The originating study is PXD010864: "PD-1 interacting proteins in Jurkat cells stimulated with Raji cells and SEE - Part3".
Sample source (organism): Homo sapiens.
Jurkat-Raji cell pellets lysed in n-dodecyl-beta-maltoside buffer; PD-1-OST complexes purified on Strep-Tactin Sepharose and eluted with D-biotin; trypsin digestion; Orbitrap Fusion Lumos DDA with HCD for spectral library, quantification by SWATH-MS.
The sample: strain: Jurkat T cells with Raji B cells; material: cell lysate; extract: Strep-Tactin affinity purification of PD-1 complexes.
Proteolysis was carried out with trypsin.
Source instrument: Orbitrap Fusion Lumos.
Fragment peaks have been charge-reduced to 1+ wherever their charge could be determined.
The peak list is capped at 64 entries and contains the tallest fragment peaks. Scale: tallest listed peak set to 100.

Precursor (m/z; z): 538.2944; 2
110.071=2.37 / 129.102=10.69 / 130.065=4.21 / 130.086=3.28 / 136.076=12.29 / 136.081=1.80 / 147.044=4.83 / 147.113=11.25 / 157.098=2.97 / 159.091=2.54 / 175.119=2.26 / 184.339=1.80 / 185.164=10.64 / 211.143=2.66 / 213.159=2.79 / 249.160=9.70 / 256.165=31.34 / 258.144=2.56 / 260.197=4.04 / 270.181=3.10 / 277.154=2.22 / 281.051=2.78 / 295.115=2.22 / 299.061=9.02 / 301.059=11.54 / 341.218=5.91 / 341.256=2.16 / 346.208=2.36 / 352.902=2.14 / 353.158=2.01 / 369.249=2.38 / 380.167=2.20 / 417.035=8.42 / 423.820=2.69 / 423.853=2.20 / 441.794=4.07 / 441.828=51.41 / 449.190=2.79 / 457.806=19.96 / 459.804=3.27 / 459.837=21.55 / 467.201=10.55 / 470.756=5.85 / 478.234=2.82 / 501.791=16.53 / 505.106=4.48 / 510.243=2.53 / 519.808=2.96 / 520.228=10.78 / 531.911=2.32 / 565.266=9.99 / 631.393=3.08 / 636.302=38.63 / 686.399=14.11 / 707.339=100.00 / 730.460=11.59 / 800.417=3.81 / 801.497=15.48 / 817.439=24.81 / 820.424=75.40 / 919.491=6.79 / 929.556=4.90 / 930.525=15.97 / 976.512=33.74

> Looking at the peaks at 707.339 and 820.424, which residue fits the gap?
Measured gap 113.085 versus residue mass 113.084: a match to leucine or isoleucine (L/I).

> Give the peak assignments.
a2 129.102; y1-NH3 130.086; y1 147.113; b2 157.098; int VL-CO 185.164; int VL 213.159; b3 256.165; int GVL 270.181; int GVLA 341.218; a4 341.256; b4 369.249; y4 478.234; y5 565.266; y6 636.302; y7 707.339; y8 820.424; y9 919.491; y10 976.512

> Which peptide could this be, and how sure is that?
- VGVLAASMEAK (near certain)